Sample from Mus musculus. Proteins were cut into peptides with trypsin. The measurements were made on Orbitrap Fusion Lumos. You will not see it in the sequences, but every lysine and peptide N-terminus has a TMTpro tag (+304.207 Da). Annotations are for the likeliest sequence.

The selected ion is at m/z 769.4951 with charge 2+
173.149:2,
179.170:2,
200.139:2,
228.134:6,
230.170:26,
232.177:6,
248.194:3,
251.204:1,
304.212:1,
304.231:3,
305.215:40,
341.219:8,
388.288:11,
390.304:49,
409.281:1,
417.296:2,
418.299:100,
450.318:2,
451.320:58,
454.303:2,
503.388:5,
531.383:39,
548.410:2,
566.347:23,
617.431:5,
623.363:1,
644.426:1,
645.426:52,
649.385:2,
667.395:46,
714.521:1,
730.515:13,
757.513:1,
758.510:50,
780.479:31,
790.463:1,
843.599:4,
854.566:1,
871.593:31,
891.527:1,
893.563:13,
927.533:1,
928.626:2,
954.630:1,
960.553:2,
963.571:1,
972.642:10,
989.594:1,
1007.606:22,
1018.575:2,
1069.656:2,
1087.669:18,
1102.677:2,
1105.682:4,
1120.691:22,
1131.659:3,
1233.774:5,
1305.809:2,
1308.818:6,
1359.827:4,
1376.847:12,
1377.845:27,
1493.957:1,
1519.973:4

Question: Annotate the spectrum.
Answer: 451.32 = y1 +K; 566.35 = y2 +D; 667.40 = y3 +T; 780.48 = y4 +L; 893.56 = y5 +L; 1007.61 = y6 +N; 1120.69 = y7 +I; 418.30 = b1 +I; 531.38 = b2 +I; 645.43 = b3 +N; 758.51 = b4 +L; 871.59 = b5 +L; 972.64 = b6 +T; 1087.67 = b7 +D; 649.39 = y3-H2O; 989.59 = y6-H2O; 1102.68 = y7-H2O; 854.57 = b5-NH3; 954.63 = b6-H2O; 1069.66 = b7-H2O; 390.30 = a1; 503.39 = a2; 617.43 = a3; 730.52 = a4; 843.60 = a5; 200.14 = internal IN-CO; 228.13 = internal IN; 341.22 = internal INL; 454.30 = internal INLL; 305.22 = tag ion

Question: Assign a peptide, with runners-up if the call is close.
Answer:
1. IINLLTDK	0.99

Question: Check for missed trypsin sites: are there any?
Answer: None present.

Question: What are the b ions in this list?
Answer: b1, b2, b3, b4, b5, b6 and b7.

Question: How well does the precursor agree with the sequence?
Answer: Since the calculated m/z is 769.4941, the error works out to +1.3 ppm.